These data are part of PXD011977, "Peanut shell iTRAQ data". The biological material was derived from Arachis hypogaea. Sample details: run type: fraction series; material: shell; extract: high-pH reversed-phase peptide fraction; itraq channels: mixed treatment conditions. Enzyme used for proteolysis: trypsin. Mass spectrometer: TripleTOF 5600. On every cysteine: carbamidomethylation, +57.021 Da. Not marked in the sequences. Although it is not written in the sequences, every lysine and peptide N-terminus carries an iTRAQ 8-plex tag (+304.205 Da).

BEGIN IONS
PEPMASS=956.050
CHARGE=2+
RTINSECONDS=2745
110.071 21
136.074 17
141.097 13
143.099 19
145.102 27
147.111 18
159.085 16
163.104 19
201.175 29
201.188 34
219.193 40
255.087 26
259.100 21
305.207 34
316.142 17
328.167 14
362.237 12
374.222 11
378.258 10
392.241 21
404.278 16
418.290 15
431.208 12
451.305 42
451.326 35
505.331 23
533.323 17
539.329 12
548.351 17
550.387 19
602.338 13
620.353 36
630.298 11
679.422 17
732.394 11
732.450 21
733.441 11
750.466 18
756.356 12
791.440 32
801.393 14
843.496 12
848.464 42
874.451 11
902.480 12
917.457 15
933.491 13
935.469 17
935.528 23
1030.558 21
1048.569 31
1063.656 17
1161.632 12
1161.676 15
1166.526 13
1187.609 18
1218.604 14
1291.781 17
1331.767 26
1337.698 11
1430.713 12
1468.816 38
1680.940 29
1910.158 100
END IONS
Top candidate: SLDLDSIIAEVK
Certainty: 99%
PTMs: only the fixed ones
Chemical formula: C71[13C]14H147N19[15N]2O27
Matched intensity: 27%
From protein: Keratin, type II cytoskeletal 1 (KRT1, P04264)
Measured neutral mass: 1910.085 Da
Stretches of unproven order: S6-I7
Peaks accounted for: 392.24 b1, 451.33 y1, 505.33 b2, 550.39 y2, 602.34 b3-H2O, 620.35 b3, 679.42 y3, 732.45 y4-H2O, 733.44 b4, 750.47 y4, 848.46 b5, 1030.56 b7-H2O, 1048.57 b7, 1063.66 y7, 1161.68 b8, 1291.78 y9